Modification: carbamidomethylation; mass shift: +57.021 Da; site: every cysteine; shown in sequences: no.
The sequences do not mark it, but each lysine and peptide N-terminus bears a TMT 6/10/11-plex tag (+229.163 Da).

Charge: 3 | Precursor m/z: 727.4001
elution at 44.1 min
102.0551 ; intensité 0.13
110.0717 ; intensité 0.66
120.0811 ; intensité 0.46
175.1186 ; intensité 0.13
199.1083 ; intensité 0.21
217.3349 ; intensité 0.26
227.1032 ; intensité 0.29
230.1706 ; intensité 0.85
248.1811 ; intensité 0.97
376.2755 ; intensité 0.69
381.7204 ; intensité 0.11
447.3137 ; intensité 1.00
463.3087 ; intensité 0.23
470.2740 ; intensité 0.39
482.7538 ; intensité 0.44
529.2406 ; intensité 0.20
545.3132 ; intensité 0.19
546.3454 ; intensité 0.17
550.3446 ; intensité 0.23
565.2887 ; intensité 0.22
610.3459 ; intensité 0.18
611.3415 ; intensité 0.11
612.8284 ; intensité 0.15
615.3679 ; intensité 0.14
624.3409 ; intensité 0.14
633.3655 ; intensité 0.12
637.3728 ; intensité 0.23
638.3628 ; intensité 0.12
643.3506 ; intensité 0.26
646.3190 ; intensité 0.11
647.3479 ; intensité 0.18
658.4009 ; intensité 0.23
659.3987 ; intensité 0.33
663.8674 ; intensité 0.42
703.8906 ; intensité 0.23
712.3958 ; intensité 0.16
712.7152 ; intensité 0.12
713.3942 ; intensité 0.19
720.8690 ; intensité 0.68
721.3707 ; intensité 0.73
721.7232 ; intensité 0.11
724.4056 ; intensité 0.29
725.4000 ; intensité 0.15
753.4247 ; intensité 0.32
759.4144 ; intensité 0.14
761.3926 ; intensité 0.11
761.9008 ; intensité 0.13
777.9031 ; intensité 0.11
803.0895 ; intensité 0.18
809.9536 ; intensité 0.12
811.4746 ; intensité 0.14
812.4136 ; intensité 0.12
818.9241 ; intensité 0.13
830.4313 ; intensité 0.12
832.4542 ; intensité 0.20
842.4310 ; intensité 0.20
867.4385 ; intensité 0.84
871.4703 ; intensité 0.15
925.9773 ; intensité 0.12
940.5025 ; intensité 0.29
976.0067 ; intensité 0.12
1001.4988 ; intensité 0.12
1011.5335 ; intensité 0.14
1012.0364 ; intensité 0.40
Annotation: y1 +K 376.2755, y2 +A 447.3137, y4 +PN[Deamidated] 659.3987, y13 2+ 832.4542, b4 646.3190, b5 +I 759.4144, b12 2+ 761.3926, b14 2+ +PN[Deamidated] 867.4385, y3-NH3 545.3132, precursor-NH3 3+ 721.7232, immonium E 102.0551, immonium F 120.0811, intact tag 230.1706, b12 2+ isotope 761.9008
Peptide candidates:
1. TGEEIFGTIGMRPN[Deamidated]AK | weak, 50%
Precursor neutral mass: 2179.178 Da

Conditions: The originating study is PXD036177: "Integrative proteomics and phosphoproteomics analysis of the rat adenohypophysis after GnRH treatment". The sample comes from Rattus norvegicus. Sample details: material: adenohypophysis; multiplexed conditions: negative control and GnRH (gonadorelin) treated. Enzyme used for proteolysis: trypsin. Fragmentation was carried out by HCD, with Q Exactive HF as the instrument.